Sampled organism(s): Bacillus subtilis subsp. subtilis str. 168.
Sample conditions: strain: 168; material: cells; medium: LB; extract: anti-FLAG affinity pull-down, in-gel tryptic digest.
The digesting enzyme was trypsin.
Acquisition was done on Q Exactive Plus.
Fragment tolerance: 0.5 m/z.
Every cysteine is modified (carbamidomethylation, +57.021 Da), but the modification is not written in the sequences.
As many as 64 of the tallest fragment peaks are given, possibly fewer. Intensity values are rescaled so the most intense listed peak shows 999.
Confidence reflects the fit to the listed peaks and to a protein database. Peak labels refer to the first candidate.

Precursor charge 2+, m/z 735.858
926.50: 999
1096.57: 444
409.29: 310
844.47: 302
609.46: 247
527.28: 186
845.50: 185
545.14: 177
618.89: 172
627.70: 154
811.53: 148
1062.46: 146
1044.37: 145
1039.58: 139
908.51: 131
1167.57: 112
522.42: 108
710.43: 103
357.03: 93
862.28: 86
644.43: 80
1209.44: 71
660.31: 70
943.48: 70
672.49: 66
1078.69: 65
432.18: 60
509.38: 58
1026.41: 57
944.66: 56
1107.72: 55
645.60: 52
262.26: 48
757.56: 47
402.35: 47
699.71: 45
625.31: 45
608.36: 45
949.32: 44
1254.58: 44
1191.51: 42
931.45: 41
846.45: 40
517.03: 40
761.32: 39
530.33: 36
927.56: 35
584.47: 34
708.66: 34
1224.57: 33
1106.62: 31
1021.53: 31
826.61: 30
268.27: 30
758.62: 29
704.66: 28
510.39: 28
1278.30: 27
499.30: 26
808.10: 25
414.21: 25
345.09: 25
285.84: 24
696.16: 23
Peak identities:
y2 +SR: 262.26
y3 +F: 409.29
y4 +I: 522.42
y5 +S: 609.46
y6 +T: 710.43
y7 +T: 811.53
y8 +D: 926.50
y9 +I: 1039.58
y10 +G: 1096.57
y11 +A: 1167.57
y11²⁺: 584.47
y12 +S: 1254.58
y12²⁺: 627.70
b5: 432.18
b6 +I: 545.14
b7 +D: 660.31
b8 +T: 761.32
b9 +T: 862.28
b10 +S: 949.32
b11 +I: 1062.46
b12 +F: 1209.44
y8-H2O: 908.51
y9-H2O: 1021.53
y10-H2O: 1078.69
y12-H2O²⁺: 618.89
b4-H2O: 357.03
b5-H2O: 414.21
b6-H2O: 527.28
b9-H2O: 844.47
b10-H2O: 931.45
b11-H2O: 1044.37
b12-H2O: 1191.51
b9-H2O M+1: 845.50
y8 M+1: 927.56
Possible identities:
#1 DTSAGIDTTSIFSR (near certain)
PTMs: none; Calculated monoisotopic mass: 1469.6998 Da; Matched intensity: 80%; Bond coverage: 11 of 13; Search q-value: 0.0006; Protein match: Heme-degrading monooxygenase HmoB (hmoB, P38049); Neutral mass: 1469.701 Da